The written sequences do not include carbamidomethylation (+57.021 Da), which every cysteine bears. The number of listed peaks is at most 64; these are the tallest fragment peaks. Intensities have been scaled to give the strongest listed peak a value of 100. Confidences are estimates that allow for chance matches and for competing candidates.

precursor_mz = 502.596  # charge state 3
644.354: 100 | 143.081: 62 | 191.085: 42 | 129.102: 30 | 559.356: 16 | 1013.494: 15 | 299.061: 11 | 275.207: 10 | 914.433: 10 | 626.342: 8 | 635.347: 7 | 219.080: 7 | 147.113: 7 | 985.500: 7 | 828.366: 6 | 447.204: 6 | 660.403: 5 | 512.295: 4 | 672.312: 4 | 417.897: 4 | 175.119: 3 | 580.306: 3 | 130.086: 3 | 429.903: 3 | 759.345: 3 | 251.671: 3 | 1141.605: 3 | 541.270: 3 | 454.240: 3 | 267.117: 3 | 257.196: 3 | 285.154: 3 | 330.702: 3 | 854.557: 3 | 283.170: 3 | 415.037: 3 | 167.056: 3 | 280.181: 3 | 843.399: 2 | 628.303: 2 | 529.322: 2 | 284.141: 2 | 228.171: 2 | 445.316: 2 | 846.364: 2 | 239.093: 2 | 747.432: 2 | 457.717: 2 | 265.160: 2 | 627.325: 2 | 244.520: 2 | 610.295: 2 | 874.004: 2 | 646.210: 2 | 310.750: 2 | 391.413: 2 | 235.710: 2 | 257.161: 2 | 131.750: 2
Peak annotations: 147.113 y1, 275.207 y2, 445.316 y4, 251.671 y5^2+, 559.356 y6, 280.181 y6^2+, 660.403 y7, 330.702 y7^2+, 747.432 y8, 644.354 y13^2+, 429.903 y13^3+, 219.080 b2, 672.312 b6, 759.345 b7, 129.102 y1-18, 130.086 y1-17, 257.196 y2-18, 635.347 y13-18^2+, 828.366 b8-18, 191.085 a2, 228.171 internal VK, 285.154 internal GGAV, 454.240 internal PRAE, 541.270 internal PRAES, 628.303 internal PRAESS
Potential peptides:
1) SMPRAESSTGGAVKK, almost certain
PTMs: none
Theoretical neutral mass: 1504.7668 Da
Bonds covered: 9 of 14

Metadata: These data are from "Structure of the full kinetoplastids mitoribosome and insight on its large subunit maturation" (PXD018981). Species listed for the study: Leishmania tarentolae and Trypanosoma cruzi cruzi. Enzymatic digestion was performed using trypsin. These spectra were measured on Q Exactive.